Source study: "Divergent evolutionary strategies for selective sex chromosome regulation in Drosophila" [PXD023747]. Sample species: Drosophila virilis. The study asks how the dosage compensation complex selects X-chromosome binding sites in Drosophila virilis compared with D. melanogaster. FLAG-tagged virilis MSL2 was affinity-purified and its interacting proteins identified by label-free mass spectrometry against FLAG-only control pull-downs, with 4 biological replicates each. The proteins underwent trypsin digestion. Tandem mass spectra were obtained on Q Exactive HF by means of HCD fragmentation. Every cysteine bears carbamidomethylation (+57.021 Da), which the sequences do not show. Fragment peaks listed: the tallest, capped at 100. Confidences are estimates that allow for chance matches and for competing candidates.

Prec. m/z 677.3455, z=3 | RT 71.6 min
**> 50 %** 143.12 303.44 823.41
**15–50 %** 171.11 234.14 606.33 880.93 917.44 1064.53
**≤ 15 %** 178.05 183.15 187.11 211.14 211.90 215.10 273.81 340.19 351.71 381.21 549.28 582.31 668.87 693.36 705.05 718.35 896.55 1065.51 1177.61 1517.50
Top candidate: GIVDPLEELFSHSPGAFSK (prob. 99%)
Modifications: none; Calculated mass: 2029.0157 Da; Precursor mass error: -0.5 ppm; Explained intensity: 69%; Bond coverage: 11 of 18; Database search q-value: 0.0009; Protein match: MADF domain-containing protein (Dvir\GJ13939, B4LIE3); Organism: Drosophila virilis; Measured neutral mass: 2029.015 Da
Fragment ions: y(2) (234.14), y(3) (381.21), y(6) (606.33), y(7) (693.36), y(9) (917.44), y(10) (1064.53), y(11) (1177.61), y(13)^2 (718.35), y(15)^2 (823.41), y(16)^2 (880.93), b(2) (171.11), a(2) (143.12), int(PL-CO) (183.15), int(VD-CO) (187.11), int(PL) (211.14), int(VD) (215.10), int(PLE) (340.19)